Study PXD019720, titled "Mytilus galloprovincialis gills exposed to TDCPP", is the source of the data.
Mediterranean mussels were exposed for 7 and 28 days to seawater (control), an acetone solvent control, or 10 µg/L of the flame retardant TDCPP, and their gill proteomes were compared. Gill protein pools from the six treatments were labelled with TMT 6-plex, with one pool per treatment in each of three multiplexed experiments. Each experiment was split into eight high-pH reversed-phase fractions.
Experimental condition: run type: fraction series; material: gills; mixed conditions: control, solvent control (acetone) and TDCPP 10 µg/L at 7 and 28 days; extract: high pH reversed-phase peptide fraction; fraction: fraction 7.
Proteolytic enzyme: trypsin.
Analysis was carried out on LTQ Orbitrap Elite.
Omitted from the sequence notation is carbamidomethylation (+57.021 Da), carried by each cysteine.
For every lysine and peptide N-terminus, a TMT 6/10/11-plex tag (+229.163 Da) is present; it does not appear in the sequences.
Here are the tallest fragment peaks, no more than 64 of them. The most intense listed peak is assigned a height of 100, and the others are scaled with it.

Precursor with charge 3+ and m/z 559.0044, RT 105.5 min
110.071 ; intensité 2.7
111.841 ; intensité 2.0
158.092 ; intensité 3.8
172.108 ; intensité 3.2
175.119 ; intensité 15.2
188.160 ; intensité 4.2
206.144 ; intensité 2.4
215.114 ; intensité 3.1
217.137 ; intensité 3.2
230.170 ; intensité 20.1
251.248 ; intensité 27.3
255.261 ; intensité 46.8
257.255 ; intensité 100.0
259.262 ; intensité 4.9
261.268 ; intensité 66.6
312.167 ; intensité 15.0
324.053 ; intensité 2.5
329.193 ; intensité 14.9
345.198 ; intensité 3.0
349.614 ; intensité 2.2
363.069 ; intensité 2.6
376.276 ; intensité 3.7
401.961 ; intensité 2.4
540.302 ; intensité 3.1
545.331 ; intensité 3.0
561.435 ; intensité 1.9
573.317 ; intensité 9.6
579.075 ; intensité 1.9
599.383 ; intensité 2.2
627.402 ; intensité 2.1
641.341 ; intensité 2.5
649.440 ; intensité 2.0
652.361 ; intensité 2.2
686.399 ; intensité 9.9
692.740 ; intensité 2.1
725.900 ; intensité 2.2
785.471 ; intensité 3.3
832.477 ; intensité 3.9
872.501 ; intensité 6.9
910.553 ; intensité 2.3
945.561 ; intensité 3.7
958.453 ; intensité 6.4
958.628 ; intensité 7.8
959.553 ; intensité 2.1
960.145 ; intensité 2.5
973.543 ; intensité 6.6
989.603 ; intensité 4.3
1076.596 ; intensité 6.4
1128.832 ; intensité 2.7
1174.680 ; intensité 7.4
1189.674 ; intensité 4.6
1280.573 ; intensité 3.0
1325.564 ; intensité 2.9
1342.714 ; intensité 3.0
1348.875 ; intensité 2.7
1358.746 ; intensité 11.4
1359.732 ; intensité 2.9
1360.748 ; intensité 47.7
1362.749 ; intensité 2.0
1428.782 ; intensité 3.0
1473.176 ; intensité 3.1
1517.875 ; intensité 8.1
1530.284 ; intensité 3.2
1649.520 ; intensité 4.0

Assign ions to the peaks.
158.092 (y1-NH3), 175.119 (y1), 215.114 (y2-NH3), 230.170 (cleaved tag), 312.167 (y3-NH3), 329.193 (y3), 345.198 (b1), 573.317 (y5), 686.399 (y6), 785.471 (y7), 872.501 (y8), 973.543 (y9), 989.603 (b5)

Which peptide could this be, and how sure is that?
DKTSVIMIPGR, probability 99%

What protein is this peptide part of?
Uncharacterized protein (MGAL_10B064882, A0A8B6D8W8), residues 146 to 156.